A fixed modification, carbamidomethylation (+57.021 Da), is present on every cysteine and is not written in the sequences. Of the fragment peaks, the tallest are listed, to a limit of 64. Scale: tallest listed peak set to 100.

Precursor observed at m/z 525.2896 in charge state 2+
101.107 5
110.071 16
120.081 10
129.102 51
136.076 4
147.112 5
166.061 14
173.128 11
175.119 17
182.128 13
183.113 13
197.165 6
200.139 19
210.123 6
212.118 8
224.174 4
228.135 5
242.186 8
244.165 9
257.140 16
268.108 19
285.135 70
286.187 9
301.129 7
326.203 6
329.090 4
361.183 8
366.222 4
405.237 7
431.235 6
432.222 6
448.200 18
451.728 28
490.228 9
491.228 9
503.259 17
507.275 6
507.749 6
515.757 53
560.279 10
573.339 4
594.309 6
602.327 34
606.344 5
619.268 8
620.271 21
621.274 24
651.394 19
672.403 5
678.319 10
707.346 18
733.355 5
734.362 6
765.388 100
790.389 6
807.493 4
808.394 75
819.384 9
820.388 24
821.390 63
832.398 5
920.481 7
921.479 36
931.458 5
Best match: KLTFEQQR
Match probability: 0.99
Matched intensity: 19%; Bonds covered: 6 of 7; Taxon: Homo sapiens; Neutral mass: 1048.565 Da
Identified fragments: y1 175.119, y3 431.235, y4 560.279, y5 707.346, y6 808.394, y7 921.479, b2 242.186, y6-H2O 790.389, b2-H2O 224.174, b3-NH3 326.203, a1 101.107, imm(F) 120.081

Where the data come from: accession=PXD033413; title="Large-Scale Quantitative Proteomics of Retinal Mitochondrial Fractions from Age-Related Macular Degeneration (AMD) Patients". Sample origin: Homo sapiens. Experimental condition: material: retinal pigment epithelium, organelle-enriched fraction; clinical group: early AMD (Minnesota Grading System stage 2). Protein digestion was performed with trypsin. What were the spectra measured on? Orbitrap Fusion Lumos.